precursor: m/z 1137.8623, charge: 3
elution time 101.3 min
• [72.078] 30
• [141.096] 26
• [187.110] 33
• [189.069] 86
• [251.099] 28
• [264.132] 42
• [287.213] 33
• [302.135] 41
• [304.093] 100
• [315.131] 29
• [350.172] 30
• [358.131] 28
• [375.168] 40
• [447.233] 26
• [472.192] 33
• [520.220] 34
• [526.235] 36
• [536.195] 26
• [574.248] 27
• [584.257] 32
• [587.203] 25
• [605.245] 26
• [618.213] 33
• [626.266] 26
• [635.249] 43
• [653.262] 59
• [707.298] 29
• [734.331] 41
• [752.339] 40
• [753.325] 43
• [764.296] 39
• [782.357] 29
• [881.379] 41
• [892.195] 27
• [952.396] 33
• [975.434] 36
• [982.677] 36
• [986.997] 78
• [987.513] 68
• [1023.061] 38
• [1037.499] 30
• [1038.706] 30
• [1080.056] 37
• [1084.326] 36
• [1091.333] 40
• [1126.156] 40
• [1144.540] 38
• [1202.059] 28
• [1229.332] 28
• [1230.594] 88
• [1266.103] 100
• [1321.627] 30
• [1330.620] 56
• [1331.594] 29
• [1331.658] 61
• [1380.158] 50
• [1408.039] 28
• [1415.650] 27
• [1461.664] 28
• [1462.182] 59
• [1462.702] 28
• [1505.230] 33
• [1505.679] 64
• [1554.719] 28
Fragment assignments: 986.997 -> y_19++; 1080.056 -> y_21++ +DA; 1202.059 -> y_23++ +DE; 1230.594 -> y_24++ +G; 1330.620 -> y_26++ +EA; 1380.158 -> y_27++ +V; 1505.230 -> y_29++ +SY; 1554.719 -> y_30++ +V; 189.069 -> b_2 +GM; 304.093 -> b_3 +D; 653.262 -> b_6 +VSY; 752.339 -> b_7 +V; 881.379 -> b_8 +E; 952.396 -> b_9 +A; 1266.103 -> b_24++; 1321.627 -> y_26-H2O++; 472.192 -> b_5-H2O; 635.249 -> b_6-H2O; 734.331 -> b_7-H2O; 251.099 -> SY internal; 302.135 -> DVS internal; 350.172 -> VSY internal; 72.078 -> immonium V
First choice: GMDVSYVEAGDEDAPTLVFLHGINAAGSSGEFR
P(correct): 90%
Mods: none | Chemical formula: C148H223N39O52S | Theoretical neutral mass: 3410.5725 Da | Mass error: -2.2 ppm | Matched intensity: 44% | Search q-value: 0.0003 | Organism: Haloferax mediterranei | Observed mass: 3410.565 Da | Order not shown by the fragments: G1-M2, S5-Y6, D11-E12, D13-A14, P15-N24, A25-R33

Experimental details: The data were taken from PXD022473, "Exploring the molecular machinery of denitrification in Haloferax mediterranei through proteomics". This one is from Haloferax mediterranei ATCC 33500. Sample conditions: strain: R-4 (ATCC 33500); material: membrane fraction (detergent micelles); genotype: wild type; treatment: anaerobic with 50 mM nitrate (denitrifying); time: 6 days anaerobic incubation; medium: 20% salt water with 0.5% yeast extract; extract: Triton X-100 solubilised membrane proteins; method: reversed-phase peptide LC, positive ESI QTOF, Auto MS/MS. The protease used was trypsin. Fragmentation mode: CID.